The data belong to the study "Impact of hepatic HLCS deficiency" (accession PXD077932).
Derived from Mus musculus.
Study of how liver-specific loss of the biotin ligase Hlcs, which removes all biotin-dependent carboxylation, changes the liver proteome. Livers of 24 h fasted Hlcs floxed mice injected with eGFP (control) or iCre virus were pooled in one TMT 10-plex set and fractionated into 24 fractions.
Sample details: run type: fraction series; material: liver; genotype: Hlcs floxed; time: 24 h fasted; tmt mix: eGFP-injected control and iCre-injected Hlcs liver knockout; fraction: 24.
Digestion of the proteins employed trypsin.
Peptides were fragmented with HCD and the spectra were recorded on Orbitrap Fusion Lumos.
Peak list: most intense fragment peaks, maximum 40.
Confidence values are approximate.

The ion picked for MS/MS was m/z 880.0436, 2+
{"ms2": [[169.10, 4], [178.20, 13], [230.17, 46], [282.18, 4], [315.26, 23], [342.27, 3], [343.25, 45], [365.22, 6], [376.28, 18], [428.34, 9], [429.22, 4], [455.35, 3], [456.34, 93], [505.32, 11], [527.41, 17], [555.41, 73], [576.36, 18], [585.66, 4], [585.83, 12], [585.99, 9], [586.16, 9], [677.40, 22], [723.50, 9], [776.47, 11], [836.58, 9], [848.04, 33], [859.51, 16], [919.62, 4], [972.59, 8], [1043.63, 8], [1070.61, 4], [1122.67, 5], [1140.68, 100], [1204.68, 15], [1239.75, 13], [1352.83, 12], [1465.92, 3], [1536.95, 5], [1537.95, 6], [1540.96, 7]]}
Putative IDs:
1) (tmt)-ILVPALM(ox)VTAEK(tmt) (confident, 99%)
PTMs: a TMT 6/10/11-plex tag on the N-terminus, oxidation on M7 and a TMT 6/10/11-plex tag on K12 | Calculated mass: 1758.0731 Da | Explained intensity: 87% | Bonds covered: 10 of 11 | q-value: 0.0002 | Organism: Mus musculus | Order not shown by the fragments: P4-A5
Peaks accounted for: 169.10: PA internal | 230.17: cleaved tag | 282.18: PAL internal | 315.26: a1+ | 343.25: b1+ | 376.28: y1+ | 428.34: a2+ | 429.22: PALM(ox) internal | 456.34: b2+ | 505.32: y2+ | 527.41: a3+ | 555.41: b3+ | 576.36: y3+ | 677.40: y4+ | 723.50: b5+ | 776.47: y5+ | 836.58: b6+ | 848.04: prec-CH4SO++ | 859.51: y6-CH4SO+ | 919.62: b7-CH4SO+ | 972.59: y7-CH4SO+ | 1043.63: y8-CH4SO+ | 1140.68: y9-CH4SO+ | 1204.68: y9+ | 1239.75: y10-CH4SO+ | 1352.83: y11-CH4SO+